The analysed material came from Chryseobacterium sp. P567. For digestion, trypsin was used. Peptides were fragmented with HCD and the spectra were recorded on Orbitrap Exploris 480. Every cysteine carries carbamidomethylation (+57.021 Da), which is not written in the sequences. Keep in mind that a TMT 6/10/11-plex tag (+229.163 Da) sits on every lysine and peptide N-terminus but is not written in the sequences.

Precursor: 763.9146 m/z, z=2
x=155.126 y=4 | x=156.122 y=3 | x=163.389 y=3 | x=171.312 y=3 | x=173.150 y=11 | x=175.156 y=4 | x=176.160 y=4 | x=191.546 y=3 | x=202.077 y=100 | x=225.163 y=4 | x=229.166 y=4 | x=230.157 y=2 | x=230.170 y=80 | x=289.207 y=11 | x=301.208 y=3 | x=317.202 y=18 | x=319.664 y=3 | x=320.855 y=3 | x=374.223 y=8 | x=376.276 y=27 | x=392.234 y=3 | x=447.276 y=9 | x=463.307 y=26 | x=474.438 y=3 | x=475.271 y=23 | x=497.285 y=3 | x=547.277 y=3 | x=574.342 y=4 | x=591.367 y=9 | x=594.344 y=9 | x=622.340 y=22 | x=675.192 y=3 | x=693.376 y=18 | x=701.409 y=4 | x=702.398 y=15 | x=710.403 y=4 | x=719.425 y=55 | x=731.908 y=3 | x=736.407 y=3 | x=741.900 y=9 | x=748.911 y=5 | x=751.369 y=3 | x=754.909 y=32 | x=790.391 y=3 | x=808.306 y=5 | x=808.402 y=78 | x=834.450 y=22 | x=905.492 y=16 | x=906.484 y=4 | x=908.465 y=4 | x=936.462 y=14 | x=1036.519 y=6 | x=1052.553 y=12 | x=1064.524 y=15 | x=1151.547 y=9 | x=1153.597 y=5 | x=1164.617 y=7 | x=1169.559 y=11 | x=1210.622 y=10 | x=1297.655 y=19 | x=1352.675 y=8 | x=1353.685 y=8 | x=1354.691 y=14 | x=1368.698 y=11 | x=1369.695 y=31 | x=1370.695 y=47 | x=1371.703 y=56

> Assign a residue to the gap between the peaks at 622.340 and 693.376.
The residue matching the gap of 71.036 is alanine (A), residue mass 71.037.

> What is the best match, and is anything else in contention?
SGTFADQQSK - 99%

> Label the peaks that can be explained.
{"230.170": "cleaved tag", "289.207": "a1", "317.202": "b1", "374.223": "b2", "376.276": "y1", "447.276": "a3", "463.307": "y2", "475.271": "b3", "574.342": "y3-NH3", "591.367": "y3", "594.344": "a4", "622.340": "b4", "693.376": "b5", "701.409": "y4-H2O", "702.398": "y4-NH3", "719.425": "y4", "754.909": "parent-H2O(2+)", "790.391": "b6-H2O", "808.402": "b6", "834.450": "y5", "905.492": "y6", "908.465": "a7", "936.462": "b7", "1036.519": "a8", "1052.553": "y7", "1064.524": "b8", "1151.547": "b9", "1153.597": "y8", "1210.622": "y9"}

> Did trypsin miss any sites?
Missed cleavages: none.